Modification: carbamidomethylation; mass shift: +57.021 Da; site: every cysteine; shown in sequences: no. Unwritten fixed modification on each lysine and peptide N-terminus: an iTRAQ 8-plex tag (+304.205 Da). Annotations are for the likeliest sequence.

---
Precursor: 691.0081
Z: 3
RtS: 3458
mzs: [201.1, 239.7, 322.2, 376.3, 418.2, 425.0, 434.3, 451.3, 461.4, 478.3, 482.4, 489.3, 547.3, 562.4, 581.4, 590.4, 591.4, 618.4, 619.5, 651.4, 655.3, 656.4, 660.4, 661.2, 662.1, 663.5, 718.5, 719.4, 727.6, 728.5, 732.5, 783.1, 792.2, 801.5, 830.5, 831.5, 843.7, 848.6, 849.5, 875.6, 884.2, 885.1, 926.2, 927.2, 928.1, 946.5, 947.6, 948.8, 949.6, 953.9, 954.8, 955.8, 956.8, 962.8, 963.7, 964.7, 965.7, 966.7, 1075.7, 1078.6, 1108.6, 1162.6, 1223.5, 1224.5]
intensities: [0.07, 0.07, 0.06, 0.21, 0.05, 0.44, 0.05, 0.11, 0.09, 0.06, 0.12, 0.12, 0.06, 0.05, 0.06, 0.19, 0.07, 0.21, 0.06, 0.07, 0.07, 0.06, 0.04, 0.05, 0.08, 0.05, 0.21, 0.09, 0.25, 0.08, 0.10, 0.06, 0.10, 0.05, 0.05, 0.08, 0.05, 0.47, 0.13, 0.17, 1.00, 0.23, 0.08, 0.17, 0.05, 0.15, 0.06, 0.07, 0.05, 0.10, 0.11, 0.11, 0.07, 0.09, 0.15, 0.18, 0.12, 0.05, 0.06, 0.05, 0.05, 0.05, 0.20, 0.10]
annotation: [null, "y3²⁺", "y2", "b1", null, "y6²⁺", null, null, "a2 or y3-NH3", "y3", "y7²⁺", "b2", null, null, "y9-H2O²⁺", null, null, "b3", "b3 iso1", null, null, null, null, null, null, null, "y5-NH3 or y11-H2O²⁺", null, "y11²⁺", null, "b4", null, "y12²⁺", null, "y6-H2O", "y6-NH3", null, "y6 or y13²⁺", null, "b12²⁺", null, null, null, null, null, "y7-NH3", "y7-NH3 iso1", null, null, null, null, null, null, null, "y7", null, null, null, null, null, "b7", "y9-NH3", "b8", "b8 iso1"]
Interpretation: ALENCSEDLQERFR
Chance of being right: 0.99
Lower-ranked matches: none in contention
Modifications: only the fixed ones; Error: -4.0 ppm; Matched intensity: 47%; Backbone bonds with an ion: 8 of 13; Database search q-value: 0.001; Protein match: Carbonyl reductase [NADPH] 3 (Cbr3, B2GV72); Protein positions: 146-159; Measured neutral mass: 2070.002 Da; Order taken from the database: C5-E7, L9-E11, F13-R14

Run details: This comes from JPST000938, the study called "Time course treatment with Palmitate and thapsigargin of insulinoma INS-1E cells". Organism of origin: Rattus rattus. Sample conditions: material: INS-1E insulinoma cells; strain: INS-1E. For digestion, trypsin was used. Mass spectrometer LTQ Orbitrap Velos, fragmentation CID. Fragment m/z values are accurate only to about 0.5.